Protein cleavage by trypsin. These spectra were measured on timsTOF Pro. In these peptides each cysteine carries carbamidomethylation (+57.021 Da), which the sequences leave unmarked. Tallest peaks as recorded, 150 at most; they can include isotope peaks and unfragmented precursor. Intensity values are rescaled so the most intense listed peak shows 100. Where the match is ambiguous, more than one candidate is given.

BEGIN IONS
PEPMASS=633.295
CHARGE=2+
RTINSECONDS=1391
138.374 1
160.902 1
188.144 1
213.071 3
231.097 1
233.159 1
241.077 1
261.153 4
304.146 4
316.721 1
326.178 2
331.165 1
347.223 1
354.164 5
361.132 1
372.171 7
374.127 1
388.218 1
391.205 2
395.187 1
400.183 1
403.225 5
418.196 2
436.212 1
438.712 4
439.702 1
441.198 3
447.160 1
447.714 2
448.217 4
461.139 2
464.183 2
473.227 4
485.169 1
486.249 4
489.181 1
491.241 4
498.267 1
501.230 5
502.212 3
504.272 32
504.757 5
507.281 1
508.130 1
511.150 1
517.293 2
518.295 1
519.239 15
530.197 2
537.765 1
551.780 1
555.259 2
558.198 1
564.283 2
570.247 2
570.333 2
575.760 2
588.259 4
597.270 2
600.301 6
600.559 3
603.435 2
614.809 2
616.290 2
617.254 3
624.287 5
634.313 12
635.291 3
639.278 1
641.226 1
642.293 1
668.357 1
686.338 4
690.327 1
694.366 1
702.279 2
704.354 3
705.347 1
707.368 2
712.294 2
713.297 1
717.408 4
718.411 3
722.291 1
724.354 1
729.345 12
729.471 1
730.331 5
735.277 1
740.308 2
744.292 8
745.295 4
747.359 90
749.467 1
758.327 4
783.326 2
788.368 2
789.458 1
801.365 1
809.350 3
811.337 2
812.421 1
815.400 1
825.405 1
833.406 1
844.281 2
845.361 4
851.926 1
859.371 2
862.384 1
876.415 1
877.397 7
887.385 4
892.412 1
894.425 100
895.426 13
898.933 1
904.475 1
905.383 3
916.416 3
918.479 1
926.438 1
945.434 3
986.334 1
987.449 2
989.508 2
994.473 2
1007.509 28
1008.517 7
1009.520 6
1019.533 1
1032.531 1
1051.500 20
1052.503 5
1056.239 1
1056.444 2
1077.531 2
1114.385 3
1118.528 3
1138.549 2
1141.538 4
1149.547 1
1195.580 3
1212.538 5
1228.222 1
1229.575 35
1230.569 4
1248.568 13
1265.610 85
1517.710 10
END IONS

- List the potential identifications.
  1. EELFNETVER, 0.99

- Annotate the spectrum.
  - y_7+, 894.425
- y_6+, 747.359
- y_4+, 504.272
- y_8+, 1007.509
- b_4+, 519.239
- y_7+ M+1, 895.426
- y_6-H2O+, 729.345
- y_7-NH3+, 877.397
- b_3+, 372.171
- y_8+ M+1, 1008.517
- y_8+ M+2, 1009.520
- b_4-H2O+, 501.230
- y_3+, 403.225
- y_6-NH3+, 730.331
- b_3-H2O+, 354.164
- prec-H2O++, 624.287
- b_7-H2O+, 845.361
- y_7-H2O++, 438.712
- a_4+, 491.241
- y_9-H2O+, 1118.528
- y_7++, 447.714
- y_8-H2O+, 989.508
- y_5-NH3+, 616.290
- b_2-H2O+, 241.077
- y_7-H2O+, 876.415
- a_2+, 231.097
Probably co-isolated: TPALADVKPDGAAEFNQR [z=3] - y_4+ 564.283, b_7+ 668.357, y_8+ 892.412, y_14+ 1517.710